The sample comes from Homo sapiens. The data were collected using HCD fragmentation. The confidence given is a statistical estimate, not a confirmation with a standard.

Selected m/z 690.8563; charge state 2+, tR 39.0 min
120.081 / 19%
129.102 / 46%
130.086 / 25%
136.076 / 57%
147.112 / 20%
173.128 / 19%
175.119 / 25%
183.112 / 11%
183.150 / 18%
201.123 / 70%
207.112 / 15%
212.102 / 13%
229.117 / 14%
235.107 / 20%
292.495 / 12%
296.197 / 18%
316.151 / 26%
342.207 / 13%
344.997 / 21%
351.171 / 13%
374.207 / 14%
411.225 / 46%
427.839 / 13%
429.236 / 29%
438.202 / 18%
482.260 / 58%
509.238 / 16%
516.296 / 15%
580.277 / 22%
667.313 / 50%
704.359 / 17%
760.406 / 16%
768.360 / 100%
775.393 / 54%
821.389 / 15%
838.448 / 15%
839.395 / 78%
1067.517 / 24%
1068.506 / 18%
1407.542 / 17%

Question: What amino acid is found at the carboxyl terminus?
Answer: Lysine, i.e. K.

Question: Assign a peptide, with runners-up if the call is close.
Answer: LSLDLATSAASGM[+15.9949]K 99%

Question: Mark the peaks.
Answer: y1-18 (129.102), y1-17 (130.086), y1 (147.112), a2 (173.128), b2-18 (183.112), b2 (201.123), int LD (229.117), b3-18 (296.197), int SLD (316.151), y3 (351.171), y4-64 (374.207), b4-18 (411.225), b4 (429.236), y4 (438.202), y5 (509.238), y6 (580.277), y7 (667.313), y8-64 (704.359), y8 (768.360), y9-64 (775.393), y9-18 (821.389), y9 (839.395), y11 (1067.517)

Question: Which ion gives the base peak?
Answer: m/z 768.360 corresponds to y8, i.e. the last 8 residues (TSAASGMK), charge 1+.

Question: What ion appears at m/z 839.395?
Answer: What appears at m/z 839.395 is y9, namely the last 9 residues (ATSAASGMK), charge 1+.

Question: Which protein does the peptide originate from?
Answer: Protocadherin-12 (PCDH12, Q9NPG4), residues 1146 to 1159.